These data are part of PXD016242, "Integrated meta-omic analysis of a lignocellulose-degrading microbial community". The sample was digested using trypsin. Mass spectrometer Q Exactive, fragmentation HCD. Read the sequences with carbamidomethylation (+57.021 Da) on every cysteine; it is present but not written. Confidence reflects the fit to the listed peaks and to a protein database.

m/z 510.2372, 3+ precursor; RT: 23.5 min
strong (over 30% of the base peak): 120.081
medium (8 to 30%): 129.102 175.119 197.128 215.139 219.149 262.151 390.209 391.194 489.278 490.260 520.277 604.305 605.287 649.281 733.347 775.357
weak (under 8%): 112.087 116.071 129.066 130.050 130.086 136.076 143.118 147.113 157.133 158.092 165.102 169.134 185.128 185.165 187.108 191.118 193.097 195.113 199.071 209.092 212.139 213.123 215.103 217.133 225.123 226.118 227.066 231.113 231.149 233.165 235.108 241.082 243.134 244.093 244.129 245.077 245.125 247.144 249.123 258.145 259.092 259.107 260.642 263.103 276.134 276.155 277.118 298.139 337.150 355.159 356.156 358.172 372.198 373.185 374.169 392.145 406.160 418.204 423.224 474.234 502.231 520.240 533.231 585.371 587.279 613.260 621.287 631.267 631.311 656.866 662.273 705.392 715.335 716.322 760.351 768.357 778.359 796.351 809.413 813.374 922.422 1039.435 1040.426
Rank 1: KDFEEFQDVQ[Deamidated]SR
Confidence: possible, 50%
Alternative assignments: KDFEEFQ[Deamidated]DVQSR (possible, 45%)
Too few site-determining ions to place the modification firmly.
Species: Acetivibrio thermocellus; Measured neutral mass: 1527.690 Da
Fragment matches for the leading candidate: 175.119 -> y1, 262.151 -> y2, 490.260 -> y4, 605.287 -> y5, 733.347 -> y6, 244.129 -> b2, 391.194 -> b3, 520.240 -> b4, 649.281 -> b5, 796.351 -> b6, 1039.435 -> b8, 158.092 -> y1-NH3, 245.125 -> y2-NH3, 587.279 -> y5-H2O, 715.335 -> y6-H2O, 716.322 -> y6-NH3, 358.172 -> y6-H2O++, 226.118 -> b2-H2O, 373.185 -> b3-H2O, 374.169 -> b3-NH3, 502.231 -> b4-H2O, 631.267 -> b5-H2O, 621.287 -> a5, 768.357 -> a6, 187.108 -> internal DV-CO, 215.103 -> internal DV, 235.108 -> internal DF-CO, 241.082 -> internal EE-H2O, 244.093 -> internal QD, 249.123 -> internal FE-CO, 259.092 -> internal EE, 259.107 -> internal FE-H2O, 263.103 -> internal DF, 276.134 -> internal FQ, 277.118 -> internal FE, 392.145 -> internal DFE, 406.160 -> internal FEE, 112.087 -> imm(R-NH3), 120.081 -> imm(F)